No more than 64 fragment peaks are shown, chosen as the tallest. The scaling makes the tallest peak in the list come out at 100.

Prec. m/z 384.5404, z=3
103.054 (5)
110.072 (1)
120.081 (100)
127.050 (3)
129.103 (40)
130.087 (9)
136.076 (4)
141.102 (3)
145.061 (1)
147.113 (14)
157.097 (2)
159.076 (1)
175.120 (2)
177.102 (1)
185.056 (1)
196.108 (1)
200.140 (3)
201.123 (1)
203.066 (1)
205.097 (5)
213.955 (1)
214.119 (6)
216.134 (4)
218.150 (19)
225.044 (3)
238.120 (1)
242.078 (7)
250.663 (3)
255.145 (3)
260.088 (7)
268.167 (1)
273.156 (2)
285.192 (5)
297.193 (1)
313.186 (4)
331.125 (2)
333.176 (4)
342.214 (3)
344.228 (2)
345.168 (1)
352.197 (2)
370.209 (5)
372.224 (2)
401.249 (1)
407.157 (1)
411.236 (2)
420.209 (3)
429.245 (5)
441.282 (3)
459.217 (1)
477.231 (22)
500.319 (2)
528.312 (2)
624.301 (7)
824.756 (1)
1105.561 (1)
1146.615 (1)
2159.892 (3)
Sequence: SKGVGVFGSDAK (prob. 0.99)
Modified residues: none | Elemental formula: C50H82N14O17 | Monoisotopic mass: 1150.5982 Da | Bonds covered: 10 of 11 | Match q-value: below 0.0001 | Order not shown by the fragments: S1-K2
Annotated peaks:
y1	147.11
y2	218.15
y3	333.18
y4	420.21
y5	477.23
y6	624.30
b2	216.13
b3	273.16
b4	372.22
b5	429.25
b6	528.31
y1-H2O	129.10
y1-NH3	130.09
y2-H2O	200.14
y2-NH3	201.12
y5-H2O	459.22
b3-H2O	255.15
b5-H2O	411.24
a4	344.23
a5	401.25
a6	500.32
internal GS-H2O	127.05
internal GS	145.06
internal GV	157.10
internal FG-CO	177.10
internal SD-H2O	185.06
internal SD	203.07
internal FG	205.10
internal GVG	214.12
internal GSD-H2O	242.08
internal GSD	260.09
internal KGV	285.19
internal GVGV	313.19
internal GSDA	331.13
internal KGVG	342.21
internal FGSD	407.16
imm F	120.08

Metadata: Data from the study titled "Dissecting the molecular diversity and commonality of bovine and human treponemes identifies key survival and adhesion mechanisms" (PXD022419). Conditions of this sample: material: cell pellet. The protein sample was treated with trypsin for digestion. The instrument used was Q Exactive.